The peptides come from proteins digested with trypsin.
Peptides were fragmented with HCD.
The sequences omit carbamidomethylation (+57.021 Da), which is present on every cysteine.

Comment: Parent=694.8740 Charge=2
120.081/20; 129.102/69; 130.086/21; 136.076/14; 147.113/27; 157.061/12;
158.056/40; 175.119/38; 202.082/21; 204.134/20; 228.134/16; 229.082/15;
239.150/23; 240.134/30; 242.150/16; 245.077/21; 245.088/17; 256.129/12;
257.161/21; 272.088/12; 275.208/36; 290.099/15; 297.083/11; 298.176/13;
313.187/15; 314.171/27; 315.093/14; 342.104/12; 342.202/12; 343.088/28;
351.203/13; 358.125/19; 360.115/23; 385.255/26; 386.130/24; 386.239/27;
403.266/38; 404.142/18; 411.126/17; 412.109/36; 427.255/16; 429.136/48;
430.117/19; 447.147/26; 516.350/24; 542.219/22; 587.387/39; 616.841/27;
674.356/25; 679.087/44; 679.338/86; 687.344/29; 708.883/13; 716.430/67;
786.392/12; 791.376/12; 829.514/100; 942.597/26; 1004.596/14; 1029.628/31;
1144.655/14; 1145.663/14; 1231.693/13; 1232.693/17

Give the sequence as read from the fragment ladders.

Precursor (2+) at m/z 694.8740: neutral mass 1387.733 Da.

y ladder from the C-terminus, baseline water + proton = 19.018:
y1 147.113: +128.095 = K
y2 275.208: +128.095 = K
y3 403.266: +128.058 = Q
y4 516.350: +113.084 = L/I
y5 587.387: +71.037 = A
y6 716.430: +129.043 = E
y7 829.514: +113.084 = L/I
y8 942.597: +113.083 = L/I
y9 1029.628: +87.031 = S
y10 1144.655: +115.027 = D
y11 1231.693: +87.038 = S
Remaining mass between the last y ion and MH+: 157.05 = N with the terminal +43.01

Start at 1.007 (a proton) and follow the b series from the N-terminus:
b1 158.056: +157.049 = N with the terminal +43.01
b2 245.088: +87.032 = S
b3 360.115: +115.027 = D
b4 447.147: +87.032 = S

Answer: the peptide is (carb)-NSDSILEAIQKK, with calculated mass 1387.731 Da. These steps cannot tell L from I.

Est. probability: 99%
Peak identities:
mz,ion
147.113,y1+
275.208,y2+
403.266,y3+
516.350,y4+
587.387,y5+
716.430,y6+
829.514,y7+
942.597,y8+
1029.628,y9+
1144.655,y10+
1231.693,y11+
158.056,b1+
245.088,b2+
360.115,b3+
447.147,b4+
129.102,y1-H2O+
130.086,y1-NH3+
385.255,y3-H2O+
386.239,y3-NH3+
342.104,b3-H2O+
343.088,b3-NH3+
429.136,b4-H2O+
430.117,b4-NH3+
542.219,b5-H2O+
242.150,int. IQ
257.161,int. QK
272.088,int. SDS-H2O
290.099,int. SDS
313.187,int. AIQ
314.171,int. LEA
427.255,int. ILEA
1145.663,y10+ 13C
1232.693,y11+ 13C